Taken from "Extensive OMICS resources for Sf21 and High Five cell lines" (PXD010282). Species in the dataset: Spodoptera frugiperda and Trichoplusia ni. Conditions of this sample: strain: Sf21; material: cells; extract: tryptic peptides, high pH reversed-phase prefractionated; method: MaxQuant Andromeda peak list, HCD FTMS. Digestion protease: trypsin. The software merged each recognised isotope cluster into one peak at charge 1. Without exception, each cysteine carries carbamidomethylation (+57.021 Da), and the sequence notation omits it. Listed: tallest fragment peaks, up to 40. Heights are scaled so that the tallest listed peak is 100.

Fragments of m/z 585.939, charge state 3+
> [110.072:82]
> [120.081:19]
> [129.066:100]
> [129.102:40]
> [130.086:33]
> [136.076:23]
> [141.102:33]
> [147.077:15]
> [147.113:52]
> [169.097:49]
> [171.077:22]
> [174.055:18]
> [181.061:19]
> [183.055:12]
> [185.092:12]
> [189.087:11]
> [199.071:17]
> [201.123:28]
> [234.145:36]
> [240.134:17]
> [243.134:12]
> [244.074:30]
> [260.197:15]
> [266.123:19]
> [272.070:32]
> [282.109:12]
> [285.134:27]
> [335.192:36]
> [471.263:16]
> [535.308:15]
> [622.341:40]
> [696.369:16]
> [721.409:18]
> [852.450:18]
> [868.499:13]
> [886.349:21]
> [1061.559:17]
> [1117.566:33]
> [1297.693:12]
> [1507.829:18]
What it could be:
- ECTTFHQMVSSLTSK (99%)
Modified residues: only the fixed ones
Formula: C73H118N20O26S2
Monoisotopic mass: 1754.7968 Da
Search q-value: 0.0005
Neutral mass: 1754.795 Da
Peak annotations:
> [110.072:82] [H immonium]
> [120.081:19] [F immonium]
> [129.066:100] [unknown]
> [129.102:40] [y(1)-18]
> [130.086:33] [y(1)-17]
> [136.076:23] [unknown]
> [141.102:33] [unknown]
> [147.077:15] [unknown]
> [147.113:52] [y(1)]
> [169.097:49] [unknown]
> [171.077:22] [TS-18 internal]
> [174.055:18] [unknown]
> [181.061:19] [unknown]
> [183.055:12] [unknown]
> [185.092:12] [unknown]
> [189.087:11] [TS internal]
> [199.071:17] [unknown]
> [201.123:28] [SL internal]
> [234.145:36] [y(2)]
> [240.134:17] [unknown]
> [243.134:12] [unknown]
> [244.074:30] [unknown]
> [260.197:15] [unknown]
> [266.123:19] [HQ internal]
> [272.070:32] [b(2)-18]
> [282.109:12] [unknown]
> [285.134:27] [FH internal]
> [335.192:36] [y(3)]
> [471.263:16] [unknown]
> [535.308:15] [y(5)]
> [622.341:40] [y(6)]
> [696.369:16] [unknown]
> [721.409:18] [y(7)]
> [852.450:18] [y(8)]
> [868.499:13] [unknown]
> [886.349:21] [b(7)-18]
> [1061.559:17] [unknown]
> [1117.566:33] [y(10)]
> [1297.693:12] [unknown]
> [1507.829:18] [unknown]